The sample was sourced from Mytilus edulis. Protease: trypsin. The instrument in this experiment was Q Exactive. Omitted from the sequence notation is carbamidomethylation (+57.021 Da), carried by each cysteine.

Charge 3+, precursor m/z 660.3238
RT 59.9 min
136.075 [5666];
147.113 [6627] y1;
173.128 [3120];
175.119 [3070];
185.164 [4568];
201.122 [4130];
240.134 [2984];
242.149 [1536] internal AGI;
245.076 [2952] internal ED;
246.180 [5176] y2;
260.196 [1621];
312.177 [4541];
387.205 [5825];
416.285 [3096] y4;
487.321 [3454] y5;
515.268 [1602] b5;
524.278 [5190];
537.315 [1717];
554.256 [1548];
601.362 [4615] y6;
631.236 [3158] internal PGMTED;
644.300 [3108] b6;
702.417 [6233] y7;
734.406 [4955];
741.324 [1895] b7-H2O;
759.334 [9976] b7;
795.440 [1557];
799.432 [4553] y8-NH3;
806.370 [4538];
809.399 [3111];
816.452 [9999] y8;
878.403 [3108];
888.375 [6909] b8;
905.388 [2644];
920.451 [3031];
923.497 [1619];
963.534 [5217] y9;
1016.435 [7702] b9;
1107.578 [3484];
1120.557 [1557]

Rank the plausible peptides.
KPGMTEDEQFNTNAGIVK [near certain, 99%]

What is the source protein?
Malate dehydrogenase, mitochondrial (MEDL_62807, A0A8S3V8Q7), residues 110 to 127.

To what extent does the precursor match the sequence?
theoretical_mz=660.3228; error=+1.5 ppm.

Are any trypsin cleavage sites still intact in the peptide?
No missed cleavages.